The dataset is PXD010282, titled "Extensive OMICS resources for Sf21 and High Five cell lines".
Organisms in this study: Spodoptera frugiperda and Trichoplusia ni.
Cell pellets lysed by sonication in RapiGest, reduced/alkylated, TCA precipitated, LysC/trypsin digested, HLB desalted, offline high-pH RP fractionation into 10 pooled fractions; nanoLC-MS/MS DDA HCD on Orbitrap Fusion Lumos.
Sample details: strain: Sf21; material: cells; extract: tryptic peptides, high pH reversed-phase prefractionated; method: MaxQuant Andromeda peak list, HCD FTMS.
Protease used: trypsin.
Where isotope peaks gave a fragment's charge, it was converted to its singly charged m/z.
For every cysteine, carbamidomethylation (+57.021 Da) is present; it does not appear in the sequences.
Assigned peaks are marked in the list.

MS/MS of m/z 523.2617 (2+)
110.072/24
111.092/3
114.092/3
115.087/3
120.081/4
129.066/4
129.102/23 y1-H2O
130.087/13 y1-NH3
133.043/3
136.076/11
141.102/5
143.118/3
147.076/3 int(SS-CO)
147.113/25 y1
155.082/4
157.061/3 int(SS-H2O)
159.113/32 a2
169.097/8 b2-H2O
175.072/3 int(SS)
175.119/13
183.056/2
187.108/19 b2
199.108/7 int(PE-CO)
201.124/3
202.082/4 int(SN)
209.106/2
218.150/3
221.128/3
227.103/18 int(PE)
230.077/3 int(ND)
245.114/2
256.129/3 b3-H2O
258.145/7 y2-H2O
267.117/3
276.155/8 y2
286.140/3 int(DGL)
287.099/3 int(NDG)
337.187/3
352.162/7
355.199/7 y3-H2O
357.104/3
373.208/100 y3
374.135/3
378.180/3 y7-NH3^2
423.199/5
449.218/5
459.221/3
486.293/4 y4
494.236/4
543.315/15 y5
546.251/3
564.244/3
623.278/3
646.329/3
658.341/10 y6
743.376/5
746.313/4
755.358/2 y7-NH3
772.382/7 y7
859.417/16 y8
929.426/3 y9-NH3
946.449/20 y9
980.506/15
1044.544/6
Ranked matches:
1) VSSNDGLPEK	confident, 99%
Molecular formula: C43H72N12O18 | Theoretical neutral mass: 1044.5088 Da | Error: +0.1 ppm | Matched intensity: 68% | Cleavages seen: 9 of 9 | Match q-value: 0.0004 | Precursor neutral mass: 1044.509 Da